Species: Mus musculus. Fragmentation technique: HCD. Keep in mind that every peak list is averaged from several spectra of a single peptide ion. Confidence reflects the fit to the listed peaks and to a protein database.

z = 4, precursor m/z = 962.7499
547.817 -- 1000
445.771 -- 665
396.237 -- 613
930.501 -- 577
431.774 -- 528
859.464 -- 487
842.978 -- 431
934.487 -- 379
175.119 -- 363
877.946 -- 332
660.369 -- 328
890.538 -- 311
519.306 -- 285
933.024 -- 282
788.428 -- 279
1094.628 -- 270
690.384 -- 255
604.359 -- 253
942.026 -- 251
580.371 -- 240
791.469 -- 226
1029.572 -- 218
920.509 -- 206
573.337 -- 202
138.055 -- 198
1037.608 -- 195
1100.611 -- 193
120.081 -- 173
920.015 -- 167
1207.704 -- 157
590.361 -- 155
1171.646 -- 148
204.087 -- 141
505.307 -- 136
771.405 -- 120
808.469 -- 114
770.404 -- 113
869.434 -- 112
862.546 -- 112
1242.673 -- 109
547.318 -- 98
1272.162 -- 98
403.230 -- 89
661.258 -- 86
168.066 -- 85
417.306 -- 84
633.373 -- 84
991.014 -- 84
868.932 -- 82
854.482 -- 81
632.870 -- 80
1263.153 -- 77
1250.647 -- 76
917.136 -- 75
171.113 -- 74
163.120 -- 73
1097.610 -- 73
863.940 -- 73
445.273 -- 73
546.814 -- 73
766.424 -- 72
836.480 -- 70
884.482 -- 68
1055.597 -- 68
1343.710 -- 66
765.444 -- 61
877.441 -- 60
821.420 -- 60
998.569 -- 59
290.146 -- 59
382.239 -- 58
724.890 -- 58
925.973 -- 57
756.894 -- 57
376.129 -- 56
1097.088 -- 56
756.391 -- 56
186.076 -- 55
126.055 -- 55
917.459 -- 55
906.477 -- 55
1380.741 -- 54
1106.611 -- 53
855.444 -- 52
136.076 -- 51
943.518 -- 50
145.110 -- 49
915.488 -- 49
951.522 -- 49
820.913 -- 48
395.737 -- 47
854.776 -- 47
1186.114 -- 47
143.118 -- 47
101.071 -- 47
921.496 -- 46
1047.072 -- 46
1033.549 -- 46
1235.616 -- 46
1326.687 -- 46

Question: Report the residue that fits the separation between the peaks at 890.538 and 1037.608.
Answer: The difference is 147.070, which corresponds to phenylalanine (F), residue mass 147.068.

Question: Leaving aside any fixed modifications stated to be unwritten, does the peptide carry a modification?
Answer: Yes, specifically an iTRAQ 4-plex tag on the N-terminus, an iTRAQ 4-plex tag on K1, carbamidomethylation on C11, phosphorylation on S17 and an iTRAQ 4-plex tag on K18.

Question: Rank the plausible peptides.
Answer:
1) (+144.10)-K(+144.10)YPNVFGIGDC(+57.02)TNLPTS(+79.97)K(+144.10)TAAAVAAQSGILDR - 90%

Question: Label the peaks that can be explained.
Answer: b7²⁺ (547.817), b5²⁺ (445.771), b4²⁺ (396.237), y9 (930.501), y8 (859.464), y16-H3PO4²⁺ (842.978), b14²⁺ (934.487), y1 (175.119), b13²⁺ (877.946), y6 (660.369), b5 (890.538), b6²⁺ (519.306), y7 (788.428), b7 (1094.628), b10²⁺ (690.384), b8²⁺ (604.359), y18-H3PO4²⁺ (942.026), b2 (580.371), b4 (791.469), y10 (1029.572), y5 (573.337), b6 (1037.608), y11 (1100.611), Imm-F (120.081), b8 (1207.704), y12 (1171.646), y7-NH3 (771.405), y15²⁺ (808.469), b11²⁺ (770.404), b19³⁺ (869.434), a5 (862.546), y13 (1242.673), y24-H3PO4²⁺ (1272.162), y3 (403.230), b1 (417.306), b9²⁺+i (633.373), y18²⁺ (991.014), b13-H2O²⁺ (868.932), b9²⁺ (632.870), internal GI (171.113), y20-H3PO4²⁺ (1055.597), y19-H3PO4²⁺ (998.569), y2 (290.146), b14-NH3²⁺ (925.973), internal C(+57.02)TN (376.129), Imm-Y (136.076), intact tag (145.110), internal GI-CO (143.118), Imm-Q (101.071)

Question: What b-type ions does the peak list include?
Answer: b1, b2, b4, b5, b6, b7, b8, b9, b10, b11, b13, b14 and b19.